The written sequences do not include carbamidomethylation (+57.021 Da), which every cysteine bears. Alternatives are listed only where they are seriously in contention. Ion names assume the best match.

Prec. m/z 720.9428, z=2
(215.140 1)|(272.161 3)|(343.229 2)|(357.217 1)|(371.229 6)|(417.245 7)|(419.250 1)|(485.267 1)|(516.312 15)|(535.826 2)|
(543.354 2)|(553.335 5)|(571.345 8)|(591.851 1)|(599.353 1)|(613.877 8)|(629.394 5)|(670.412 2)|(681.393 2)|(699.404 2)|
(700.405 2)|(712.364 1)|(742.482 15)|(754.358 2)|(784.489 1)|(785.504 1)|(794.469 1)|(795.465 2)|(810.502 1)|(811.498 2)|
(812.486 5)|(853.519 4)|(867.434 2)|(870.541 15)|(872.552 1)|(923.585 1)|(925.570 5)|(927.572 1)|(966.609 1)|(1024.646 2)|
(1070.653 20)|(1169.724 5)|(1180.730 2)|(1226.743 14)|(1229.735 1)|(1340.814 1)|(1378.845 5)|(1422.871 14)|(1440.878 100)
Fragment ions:
mz,ion
215.140,b2
272.161,b3
371.229,b4
417.245,y4
516.312,y5
535.826,y9²⁺
543.354,a5
553.335,b5-H2O
571.345,b5
613.877,y11²⁺
629.394,y6
670.412,y12²⁺
681.393,b6-H2O
699.404,b6
742.482,y7
784.489,a7
794.469,b7-H2O
795.465,b7-NH3
812.486,b7
853.519,y8-NH3
870.541,y8
925.570,b8
1024.646,b9
1070.653,y9
1169.724,y10
1180.730,b11
1226.743,y11
1440.878,p
Match: TLGVK[Lactyl]QLIVGVNK, very likely
Mods: lactylation on K5; Precursor mass error: -0.1 ppm; Cleavages seen: 10 of 12; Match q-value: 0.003; Order not shown by the fragments: G10-V11, N12-K13

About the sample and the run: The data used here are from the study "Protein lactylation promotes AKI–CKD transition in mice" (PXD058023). The sample was sourced from Mus musculus. Kidney tissue ground in liquid nitrogen and lysed in 8 M urea with deacetylase inhibitors (NAM, TSA). Proteins reduced with DTT, alkylated with iodoacetamide and digested with trypsin. Lactyl-lysine peptides enriched, analysed by LC-MS/MS on a timsTOF Pro. Experimental condition: material: kidney. Protease used: trypsin. The peptides were measured on timsTOF Pro. Fragment m/z values are singly charged equivalents where a charge could be assigned, and as recorded otherwise.